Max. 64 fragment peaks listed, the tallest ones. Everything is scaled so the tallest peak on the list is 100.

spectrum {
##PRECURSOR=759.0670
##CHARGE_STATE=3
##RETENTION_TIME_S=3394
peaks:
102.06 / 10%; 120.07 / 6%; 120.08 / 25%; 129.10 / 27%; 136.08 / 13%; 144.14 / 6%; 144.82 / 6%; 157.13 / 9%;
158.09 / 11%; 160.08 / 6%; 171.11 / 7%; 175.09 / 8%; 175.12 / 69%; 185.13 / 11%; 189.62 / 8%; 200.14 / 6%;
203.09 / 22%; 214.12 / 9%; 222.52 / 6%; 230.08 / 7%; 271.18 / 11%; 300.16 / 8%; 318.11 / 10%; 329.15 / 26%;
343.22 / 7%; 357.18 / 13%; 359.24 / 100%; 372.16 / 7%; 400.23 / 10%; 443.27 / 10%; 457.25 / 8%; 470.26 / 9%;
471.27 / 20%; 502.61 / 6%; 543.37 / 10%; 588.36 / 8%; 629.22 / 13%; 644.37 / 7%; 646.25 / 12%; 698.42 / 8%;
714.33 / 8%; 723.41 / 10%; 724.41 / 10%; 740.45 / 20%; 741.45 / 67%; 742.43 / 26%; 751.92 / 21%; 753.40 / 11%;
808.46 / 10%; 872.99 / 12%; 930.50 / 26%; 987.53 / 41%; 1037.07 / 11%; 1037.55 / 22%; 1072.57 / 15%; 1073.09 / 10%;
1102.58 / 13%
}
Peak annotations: 175.12 y1; 359.24 y3; 543.37 y5; 723.41 y12++; 751.92 y13++; 808.46 y14++; 872.99 y15++; 930.50 y16++; 987.53 y17++; 1037.07 y18++; 1072.57 y19++; 203.09 b2; 158.09 y1-NH3; 175.09 a2; 753.40 p-NH3+++; 157.13 int(AI-CO); 171.11 int(AV); 185.13 int(AI); 214.12 int(VN); 230.08 int(ND); 300.16 int(ELG); 329.15 int(VND); 102.06 imm(E); 120.08 imm(F)
Peptide: MAVNDELGELERFLDAILAR
Confidence: confident
Other contenders: none close
Intensity explained: 54%; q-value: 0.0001; Order not shown by the fragments: E9-D15, A16-I17, L18-A19

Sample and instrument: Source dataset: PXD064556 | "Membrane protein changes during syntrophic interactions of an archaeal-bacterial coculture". Organisms in this study: Nitratidesulfovibrio vulgaris str. Hildenborough and Methanococcus maripaludis S2. Proteolysis was carried out with trypsin. The measurements used Orbitrap Exploris 480 as the mass spectrometer and HCD for fragmentation.